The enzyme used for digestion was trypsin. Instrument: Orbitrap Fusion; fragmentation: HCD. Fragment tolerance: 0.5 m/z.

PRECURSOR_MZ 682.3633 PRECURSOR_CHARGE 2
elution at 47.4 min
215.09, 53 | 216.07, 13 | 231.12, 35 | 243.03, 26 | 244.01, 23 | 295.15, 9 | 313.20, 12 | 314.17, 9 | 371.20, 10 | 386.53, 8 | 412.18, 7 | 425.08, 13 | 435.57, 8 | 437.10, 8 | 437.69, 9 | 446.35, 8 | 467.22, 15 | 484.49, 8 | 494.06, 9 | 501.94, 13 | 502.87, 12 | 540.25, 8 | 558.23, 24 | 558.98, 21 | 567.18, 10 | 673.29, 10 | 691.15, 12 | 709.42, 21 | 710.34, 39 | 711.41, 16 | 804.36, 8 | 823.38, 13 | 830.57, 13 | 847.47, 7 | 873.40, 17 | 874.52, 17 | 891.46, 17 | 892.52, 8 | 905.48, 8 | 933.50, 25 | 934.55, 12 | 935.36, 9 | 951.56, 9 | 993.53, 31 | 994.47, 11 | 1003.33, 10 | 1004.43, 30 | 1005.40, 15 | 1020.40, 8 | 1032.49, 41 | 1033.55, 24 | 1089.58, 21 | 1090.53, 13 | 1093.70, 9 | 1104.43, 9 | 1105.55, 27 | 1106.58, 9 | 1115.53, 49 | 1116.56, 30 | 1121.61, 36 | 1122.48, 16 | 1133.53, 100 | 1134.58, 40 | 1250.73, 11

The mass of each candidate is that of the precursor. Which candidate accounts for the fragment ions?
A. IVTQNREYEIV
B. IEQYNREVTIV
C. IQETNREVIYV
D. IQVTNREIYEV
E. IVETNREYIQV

Choice B, IEQYNREVTIV.

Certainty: secure
Fragment assignments: 215.09 (a2), 231.12 (y2), 243.03 (b2), 371.20 (b3), 467.22 (b7(2+)), 673.29 (precursor-H2O(2+)), 804.36 (b6), 830.57 (y7), 905.48 (a7), 933.50 (b7), 934.55 (b7 13C), 993.53 (y8), 994.47 (y8 13C), 1032.49 (b8), 1033.55 (b8 13C), 1105.55 (a9), 1115.53 (b9-H2O), 1116.56 (b9-H2O 13C), 1121.61 (y9), 1122.48 (y9 13C), 1133.53 (b9), 1134.58 (b9 13C), 1250.73 (y10)